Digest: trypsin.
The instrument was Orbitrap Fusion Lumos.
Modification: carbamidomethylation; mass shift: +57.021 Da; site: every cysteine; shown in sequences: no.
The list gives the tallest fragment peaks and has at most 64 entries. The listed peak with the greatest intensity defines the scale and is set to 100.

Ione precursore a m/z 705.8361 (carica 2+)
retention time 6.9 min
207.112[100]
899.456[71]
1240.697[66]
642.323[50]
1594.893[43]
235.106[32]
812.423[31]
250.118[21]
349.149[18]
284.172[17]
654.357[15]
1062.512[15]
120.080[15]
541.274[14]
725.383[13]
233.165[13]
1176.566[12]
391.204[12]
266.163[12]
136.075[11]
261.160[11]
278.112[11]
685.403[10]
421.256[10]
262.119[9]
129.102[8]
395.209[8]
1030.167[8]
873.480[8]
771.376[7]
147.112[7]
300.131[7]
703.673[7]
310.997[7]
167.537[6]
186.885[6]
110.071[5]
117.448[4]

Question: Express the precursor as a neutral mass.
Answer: Using (m/z − 1.00728) × 2, the mass is 1409.658 Da.

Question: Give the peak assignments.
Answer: {"y1": 147.112, "y2": 284.172, "y4": 541.274, "y5": 654.357, "y6": 725.383, "y7": 812.423, "y8": 899.456, "y9": 1062.512, "y10": 1176.566, "b2": 235.106, "b3": 349.149, "y1-H2O": 129.102, "y2-H2O": 266.163, "y3-NH3": 395.209, "a2": 207.112, "NY-CO internal": 250.118, "FN internal": 262.119, "NY internal": 278.112, "immonium H": 110.071, "immonium F": 120.080, "immonium Y": 136.075}

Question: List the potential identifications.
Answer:
* SFNYSSALEQHK (prob. 99%)

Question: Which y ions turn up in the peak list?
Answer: y1, y2, y4, y5, y6, y7, y8, y9 and y10.

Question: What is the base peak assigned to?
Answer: That's a2 at m/z 207.112, in other words the first 2 residues (SF), charge 1+, minus CO.

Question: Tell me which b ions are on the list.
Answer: b2 and b3.

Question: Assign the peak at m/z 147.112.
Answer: The ion observed at m/z 147.112 is y1. It represents the last residue (K), charge 1+.